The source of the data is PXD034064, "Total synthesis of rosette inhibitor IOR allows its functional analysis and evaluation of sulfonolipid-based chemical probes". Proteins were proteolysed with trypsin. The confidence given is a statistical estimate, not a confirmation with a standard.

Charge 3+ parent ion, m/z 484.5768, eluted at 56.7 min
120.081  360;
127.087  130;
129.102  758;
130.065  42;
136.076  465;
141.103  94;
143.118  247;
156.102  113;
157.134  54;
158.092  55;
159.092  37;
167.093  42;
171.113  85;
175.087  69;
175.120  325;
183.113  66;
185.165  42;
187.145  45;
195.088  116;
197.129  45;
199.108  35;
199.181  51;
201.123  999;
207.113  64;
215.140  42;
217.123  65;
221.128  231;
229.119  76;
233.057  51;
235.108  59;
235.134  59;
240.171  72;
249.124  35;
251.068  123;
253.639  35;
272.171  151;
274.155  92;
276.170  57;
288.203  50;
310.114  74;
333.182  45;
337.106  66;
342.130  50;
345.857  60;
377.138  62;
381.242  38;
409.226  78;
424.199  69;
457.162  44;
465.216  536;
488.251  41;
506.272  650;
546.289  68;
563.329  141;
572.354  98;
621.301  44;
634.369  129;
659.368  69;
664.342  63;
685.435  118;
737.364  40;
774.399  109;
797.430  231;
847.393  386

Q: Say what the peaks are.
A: 175.12 -> y1 +R, 409.23 -> y3 +SF, 506.27 -> y4 +P, 253.64 -> y4 2+, 621.30 -> y5 +D, 847.39 -> y7 +PE, 424.20 -> y7 2+, 488.25 -> y8 2+ +K, 229.12 -> b2 +DI, 158.09 -> y1-NH3, 465.22 -> b8-NH3 2+, 201.12 -> a2, 187.15 -> int. IT-CO, 197.13 -> int. IT-H2O, 207.11 -> int. SF-CO, 215.14 -> int. IT, 221.13 -> int. TF-CO, 235.11 -> int. SF, 249.12 -> int. TF, 276.17 -> int. FK, 342.13 -> int. PED, 120.08 -> F immonium

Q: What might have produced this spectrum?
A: DITFKPEDPSFR
Match confidence: secure

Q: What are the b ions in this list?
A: b2.